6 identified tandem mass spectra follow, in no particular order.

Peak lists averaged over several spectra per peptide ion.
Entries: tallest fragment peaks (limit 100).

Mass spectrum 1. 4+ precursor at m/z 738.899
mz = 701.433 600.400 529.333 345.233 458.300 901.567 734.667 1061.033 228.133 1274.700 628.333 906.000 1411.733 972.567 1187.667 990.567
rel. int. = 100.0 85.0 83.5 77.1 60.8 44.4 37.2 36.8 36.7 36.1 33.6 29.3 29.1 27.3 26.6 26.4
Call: LNSSSVSNLAAVGDLLHSSQASLTAALGLR [highly likely, 90%]
Formula: C125H214N38O44
Ion assignments: 701.43 is y7, 600.40 is y6, 529.33 is y5, 345.23 is y3, 458.30 is y4, 901.57 is y9, 734.67 is precursor-NH3^4, 1061.03 is b22-H2O^2, 228.13 is b2, 1274.70 is y13, 1411.73 is y14, 972.57 is y10, 1187.67 is y12, 990.57 is y20^2

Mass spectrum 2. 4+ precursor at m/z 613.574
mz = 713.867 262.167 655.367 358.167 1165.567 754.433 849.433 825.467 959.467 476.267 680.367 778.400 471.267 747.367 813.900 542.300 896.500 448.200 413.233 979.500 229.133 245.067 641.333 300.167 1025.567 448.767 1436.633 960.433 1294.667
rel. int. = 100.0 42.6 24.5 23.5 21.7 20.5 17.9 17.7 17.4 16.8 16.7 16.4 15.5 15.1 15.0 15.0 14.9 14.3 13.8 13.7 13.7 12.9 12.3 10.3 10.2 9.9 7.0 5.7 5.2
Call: LDEILAVAAEPTLRPDIADADSR [highly likely, 90%]
Formula: C105H175N29O38
Ion assignments: 713.87 is y13^2, 655.37 is b6, 358.17 is b3, 754.43 is b7, 849.43 is y16^2, 825.47 is b8, 959.47 is y9, 680.37 is PTLRPD internal, 778.40 is y14^2, 747.37 is y7, 813.90 is y15^2, 896.50 is b9, 448.20 is y4, 1025.57 is b10

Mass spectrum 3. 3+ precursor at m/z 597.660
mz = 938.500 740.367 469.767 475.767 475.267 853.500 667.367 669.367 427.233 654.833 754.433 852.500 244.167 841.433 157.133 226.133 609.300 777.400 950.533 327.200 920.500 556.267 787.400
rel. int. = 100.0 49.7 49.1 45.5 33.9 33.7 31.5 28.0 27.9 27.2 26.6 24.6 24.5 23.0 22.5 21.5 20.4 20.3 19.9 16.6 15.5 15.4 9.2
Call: ALGGDLAAAIPSSPQPTPK [highly likely, 90%]
Formula: C79H131N21O26
Ion assignments: 938.50 is y9, 740.37 is b9, 469.77 is y9^2, 853.50 is b10, 667.37 is y6, 669.37 is b8, 754.43 is y7, 244.17 is y2, 841.43 is y8, 157.13 is a2, 950.53 is b11, 327.20 is y3-H2O, 920.50 is y9-H2O

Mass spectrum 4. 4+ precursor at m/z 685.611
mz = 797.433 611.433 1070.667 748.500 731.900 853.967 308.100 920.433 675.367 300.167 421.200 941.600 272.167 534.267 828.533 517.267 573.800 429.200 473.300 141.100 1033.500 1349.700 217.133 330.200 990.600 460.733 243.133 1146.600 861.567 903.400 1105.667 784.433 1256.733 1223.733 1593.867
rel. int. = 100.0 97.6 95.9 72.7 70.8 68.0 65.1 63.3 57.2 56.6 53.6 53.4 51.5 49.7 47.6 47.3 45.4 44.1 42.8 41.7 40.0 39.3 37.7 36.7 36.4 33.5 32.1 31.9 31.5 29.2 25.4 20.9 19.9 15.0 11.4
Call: FC[Carbamidomethyl]IISGNQLLMLDEDEIHPLLIR [almost certain, 99%]
Formula: C122H199N31O36S2
Ion assignments: 797.43 is y13^2, 611.43 is y5, 748.50 is y6, 731.90 is y12^2, 853.97 is y14^2, 308.10 is b2, 920.43 is b8, 675.37 is y11^2, 421.20 is b3, 534.27 is b4, 1033.50 is b9, 1349.70 is y11, 990.60 is y8, 243.13 is EI internal, 1146.60 is b10, 861.57 is y7, 903.40 is b8-NH3, 1105.67 is y9, 1593.87 is y13

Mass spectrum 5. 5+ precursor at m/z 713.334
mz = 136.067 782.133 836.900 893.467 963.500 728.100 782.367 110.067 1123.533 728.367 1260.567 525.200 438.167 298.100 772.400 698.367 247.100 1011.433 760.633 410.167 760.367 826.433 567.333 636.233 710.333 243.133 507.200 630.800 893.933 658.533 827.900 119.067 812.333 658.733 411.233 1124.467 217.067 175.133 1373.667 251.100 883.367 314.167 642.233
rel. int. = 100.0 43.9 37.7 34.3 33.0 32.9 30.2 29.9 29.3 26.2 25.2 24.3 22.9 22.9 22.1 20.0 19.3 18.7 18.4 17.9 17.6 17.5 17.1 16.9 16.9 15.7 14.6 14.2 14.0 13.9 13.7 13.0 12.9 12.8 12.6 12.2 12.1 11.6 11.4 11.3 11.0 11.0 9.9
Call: E[Glu->pyro-Glu]YYSEADASHC[Carbamidomethyl]IQQILEAVLHC[Carbamidomethyl]HQMGVVHR [highly likely, 90%]
Formula: C153H232N46O47S3
Ion assignments: 836.90 is y14^2, 893.47 is y15^2, 963.50 is y8, 1123.53 is y9, 728.37 is y12-NH3^2, 1260.57 is y10, 525.20 is b4, 438.17 is b3, 298.10 is HC[Carbamidomethyl] internal, 772.40 is y13^2, 698.37 is y6, 247.10 is a2, 410.17 is a3, 826.43 is y7, 567.33 is y5, 636.23 is b5-H2O, 243.13 is LE internal, 507.20 is b4-H2O, 630.80 is y10^2, 827.90 is y14-H2O^2, 411.23 is y3, 1373.67 is y11, 251.10 is YS internal, 314.17 is LEA internal

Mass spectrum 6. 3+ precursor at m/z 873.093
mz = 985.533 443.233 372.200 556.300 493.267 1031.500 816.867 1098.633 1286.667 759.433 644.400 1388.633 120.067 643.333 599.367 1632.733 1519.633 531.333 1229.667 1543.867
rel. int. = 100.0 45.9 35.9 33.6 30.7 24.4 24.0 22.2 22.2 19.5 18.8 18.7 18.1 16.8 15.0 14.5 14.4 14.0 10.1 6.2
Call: Q[Gln->pyro-Glu]LFALSC[Carbamidomethyl]AAEEQGMLPEDLSGVIR [highly likely, 90%]
Formula: C113H181N29O38S2
Ion assignments: 985.53 is y9, 443.23 is b4, 372.20 is b3, 556.30 is b5, 493.27 is y9^2, 1031.50 is y19^2, 1098.63 is y10, 1286.67 is y12, 759.43 is y7, 644.40 is y6, 1388.63 is b13, 643.33 is b6, 1632.73 is b15, 1519.63 is b14, 531.33 is y5, 1229.67 is y11

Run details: The specimen is from Rattus norvegicus. Fragment ions were generated by CID.